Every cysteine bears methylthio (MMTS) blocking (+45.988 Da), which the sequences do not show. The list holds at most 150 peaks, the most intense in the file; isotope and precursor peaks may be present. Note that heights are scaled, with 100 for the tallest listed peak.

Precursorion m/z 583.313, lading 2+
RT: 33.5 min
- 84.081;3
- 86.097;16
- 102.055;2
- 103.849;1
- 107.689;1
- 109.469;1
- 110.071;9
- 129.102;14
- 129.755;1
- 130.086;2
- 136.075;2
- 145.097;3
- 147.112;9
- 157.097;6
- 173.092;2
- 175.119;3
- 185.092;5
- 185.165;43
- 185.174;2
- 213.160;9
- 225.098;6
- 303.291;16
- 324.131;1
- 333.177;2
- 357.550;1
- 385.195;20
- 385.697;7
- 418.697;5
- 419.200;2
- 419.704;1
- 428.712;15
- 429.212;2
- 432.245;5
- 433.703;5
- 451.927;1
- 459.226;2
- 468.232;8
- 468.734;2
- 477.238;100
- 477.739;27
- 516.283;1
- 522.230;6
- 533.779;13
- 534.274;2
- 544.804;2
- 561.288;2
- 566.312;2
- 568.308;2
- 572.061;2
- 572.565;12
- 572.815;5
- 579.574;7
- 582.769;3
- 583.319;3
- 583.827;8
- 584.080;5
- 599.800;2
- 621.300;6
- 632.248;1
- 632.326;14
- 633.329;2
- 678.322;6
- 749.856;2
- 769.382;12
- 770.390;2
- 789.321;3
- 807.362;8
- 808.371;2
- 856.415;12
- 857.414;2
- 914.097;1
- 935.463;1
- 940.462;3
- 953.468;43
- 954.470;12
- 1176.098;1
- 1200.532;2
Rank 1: VLPSHAEVGEK 0.99
Modified residues: none; Monoisotopic mass: 1164.6139 Da; Matched intensity: 77%; Bond coverage: 9 of 10; Protein match: Msx2-interacting protein (Spen, Q62504)
Peak identities: 84.081: immonium K-NH3 | 86.097: immonium L/I | 102.055: immonium E | 110.071: immonium H | 129.102: y1-H2O | 130.086: y1-NH3 | 147.112: y1 | 157.097: internal VG | 185.092: internal PS | 185.165: a2 | 213.160: b2 | 225.098: internal SH | 333.177: y3 | 385.195: y7++ | 385.697: y7++ 13C | 428.712: y8++ | 429.212: y8++ 13C | 432.245: y4 | 468.232: y9-H2O++ | 468.734: y9-H2O++ 13C | 477.238: y9++ | 477.739: y9++ 13C | 522.230: internal PSHAE | 533.779: y10++ | 561.288: y5 | 621.300: internal PSHAEV | 632.326: y6 | 633.329: y6 13C | 769.382: y7 | 770.390: y7 13C | 856.415: y8 | 857.414: y8 13C | 935.463: y9-H2O | 953.468: y9 | 954.470: y9 13C

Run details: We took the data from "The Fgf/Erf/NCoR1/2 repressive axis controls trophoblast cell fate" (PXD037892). The sample was sourced from Mus musculus. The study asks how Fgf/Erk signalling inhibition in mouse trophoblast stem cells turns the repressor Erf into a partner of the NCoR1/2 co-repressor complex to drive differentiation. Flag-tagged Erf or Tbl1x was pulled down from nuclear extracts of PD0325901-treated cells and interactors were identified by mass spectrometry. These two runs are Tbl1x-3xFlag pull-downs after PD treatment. Enzyme used for proteolysis: trypsin. The spectra were recorded with HCD fragmentation.